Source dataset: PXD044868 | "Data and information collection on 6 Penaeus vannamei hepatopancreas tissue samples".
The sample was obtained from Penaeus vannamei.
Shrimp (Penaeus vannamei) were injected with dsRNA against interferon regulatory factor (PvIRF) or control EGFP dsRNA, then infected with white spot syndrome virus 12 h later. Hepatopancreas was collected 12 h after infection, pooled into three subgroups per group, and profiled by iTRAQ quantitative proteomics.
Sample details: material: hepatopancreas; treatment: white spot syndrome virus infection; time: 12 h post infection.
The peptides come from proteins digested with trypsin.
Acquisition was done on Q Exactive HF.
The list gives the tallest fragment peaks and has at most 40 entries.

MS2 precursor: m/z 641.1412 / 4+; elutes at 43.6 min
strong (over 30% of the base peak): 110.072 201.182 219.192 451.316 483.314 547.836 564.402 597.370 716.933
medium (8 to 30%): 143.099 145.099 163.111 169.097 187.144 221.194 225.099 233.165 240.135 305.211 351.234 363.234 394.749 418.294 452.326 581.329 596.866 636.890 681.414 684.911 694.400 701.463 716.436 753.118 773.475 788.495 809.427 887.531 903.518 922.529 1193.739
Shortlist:
1. (itraq8)-IK(itraq8)DEVPAALLDSHIK(itraq8) (firm)
Modifications: an iTRAQ 8-plex tag on the N-terminus, an iTRAQ 8-plex tag on K2 and an iTRAQ 8-plex tag on K15
Elemental formula: C95[13C]21H197N28[15N]3O32
Calculated monoisotopic mass: 2560.5357 Da
Precursor error: +0.0 ppm
Matched intensity: 73%
Protein: SWI/SNF complex subunit SMARCC2 (C7M84_012481, A0A3R7QJC0)
Protein's organism: Penaeus vannamei
Neutral mass: 2560.536 Da
Order not fixed by the main ion series: K2-D3, P6-A7
Assigned peaks: y1 (451.32); imm H (110.07); b8^2+ (716.93); b5^2+ (597.37); y2 (564.40); b4^2+ (547.84); b3^2+ (483.31); b7^2+ (681.41); b9^2+ (773.48); b1 (418.29); b11^2+ (887.53); y4^2+ (394.75); y3^2+ (351.23); whole tag (305.21); int. SH (225.10); int. PAA (240.14); y10^2+ (684.91); y5 (903.52); y3 (701.46); int. PAALLD (581.33); b5 (1193.74); b12-NH3^2+ (922.53); y4 (788.50); int. PA (169.10)